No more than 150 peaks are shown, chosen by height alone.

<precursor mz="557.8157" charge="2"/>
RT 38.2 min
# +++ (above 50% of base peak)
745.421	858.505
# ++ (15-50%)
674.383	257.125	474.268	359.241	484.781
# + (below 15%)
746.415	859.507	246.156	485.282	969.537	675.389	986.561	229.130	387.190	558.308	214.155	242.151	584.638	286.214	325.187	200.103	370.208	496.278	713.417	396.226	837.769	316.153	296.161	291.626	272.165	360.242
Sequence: GAQLAK(lac)DIAR
ID confidence: medium
Measured neutral mass: 1113.617 Da
Peak annotations: 200.103 (int(AQ)); 214.155 (int(QL-CO)); 229.130 (a3); 242.151 (int(QL)); 246.156 (y2); 257.125 (b3); 359.241 (y3); 360.242 (y3 isotope); 370.208 (b4); 387.190 (int(AK(lac)D)); 474.268 (y4); 484.781 (y8-H2O++); 485.282 (y8-H2O++ isotope); 674.383 (y5); 675.389 (y5 isotope); 745.421 (y6); 858.505 (y7); 859.507 (y7 isotope); 969.537 (y8-NH3); 986.561 (y8)

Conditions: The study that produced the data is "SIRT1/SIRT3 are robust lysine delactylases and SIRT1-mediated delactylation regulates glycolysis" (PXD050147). Species sampled: Homo sapiens. Sample details: strain: HepG2; material: cells; health: hepatoblastoma; genotype: SIRT1 knockout; extract: lysine lactylation peptide enrichment (pan anti-Kla). Digestion: trypsin. Peptides were fragmented with HCD and the spectra were recorded on Q Exactive HF.